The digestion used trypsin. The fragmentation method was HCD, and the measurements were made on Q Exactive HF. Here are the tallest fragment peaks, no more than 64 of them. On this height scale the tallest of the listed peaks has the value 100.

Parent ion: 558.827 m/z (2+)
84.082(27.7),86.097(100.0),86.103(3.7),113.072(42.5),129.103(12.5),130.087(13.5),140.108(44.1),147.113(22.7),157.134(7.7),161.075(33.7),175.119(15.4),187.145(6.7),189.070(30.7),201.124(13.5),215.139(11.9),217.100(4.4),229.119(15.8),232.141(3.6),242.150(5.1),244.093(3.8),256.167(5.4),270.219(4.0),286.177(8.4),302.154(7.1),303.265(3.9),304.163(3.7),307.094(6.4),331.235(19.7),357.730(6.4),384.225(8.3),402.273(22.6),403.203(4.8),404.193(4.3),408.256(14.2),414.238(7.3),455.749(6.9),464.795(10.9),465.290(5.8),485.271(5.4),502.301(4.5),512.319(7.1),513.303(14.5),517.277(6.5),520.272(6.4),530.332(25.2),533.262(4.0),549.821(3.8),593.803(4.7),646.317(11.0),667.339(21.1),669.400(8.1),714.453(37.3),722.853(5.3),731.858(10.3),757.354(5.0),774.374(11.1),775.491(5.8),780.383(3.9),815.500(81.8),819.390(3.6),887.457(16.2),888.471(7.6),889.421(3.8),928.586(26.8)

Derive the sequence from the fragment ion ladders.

Precursor neutral mass is 1115.639 Da (m/z 558.827, charge state 2+).

y series, read from the C-terminus, beginning at water plus a proton (19.018):
y1 147.113: +128.095 = K
y 331.235: +184.122 = possibly A + L/I (order not shown)
y 402.273: +71.038 = A
y 530.332: +128.059 = Q
y 714.453: +184.121 = possibly A + L/I (order not shown)
y 815.500: +101.047 = T
y 928.586: +113.086 = L/I
Subtracting the last y ion from MH+: 188.06 = possibly G + M, or S + T (order not shown)

b series from the N-terminal end, starting value H+ (1.007):
b2 189.070: +188.063 = possibly G + M, or S + T (order not shown)
b3 302.154: +113.084 = L/I
b4 403.203: +101.049 = T

Combined: <gap 188.063>LT<gap 184.121>QA<gap 184.122>K. These steps give only the mass of each gap. I and L are not distinguished.

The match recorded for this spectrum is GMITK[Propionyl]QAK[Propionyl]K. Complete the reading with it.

Gap 188.063 -> GM (188.062)
Gap 184.121 -> K[Propionyl] (184.121)
Gap 184.122 -> K[Propionyl] (184.121)
Calculated mass 1115.637 Da; observed 1115.639 Da.

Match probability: 90%
What each peak is: immonium L/I (86.097), y6 (815.500), y5 (714.453), a2 (161.075), b2 (189.070), immonium K-NH3 (84.082), y7 (928.586), y4 (530.332), y1 (147.113), y3 (402.273), y2 (331.235), y4-NH3 (513.303), y6^2+ (408.256), y1-NH3 (130.087), y1-H2O (129.103), int(IT) (215.139), y7^2+ (464.795), int(TK[Propionyl]) (286.177), int(K[Propionyl]QA) (384.225), int(TK[Propionyl]Q) (414.238), y4-H2O (512.319), b3 (302.154), int(IT-CO) (187.145), y5^2+ (357.730), int(TK[Propionyl]QA) (485.271), int(AK[Propionyl]) (256.167), b4 (403.203), prec-H2O^2+ (549.821)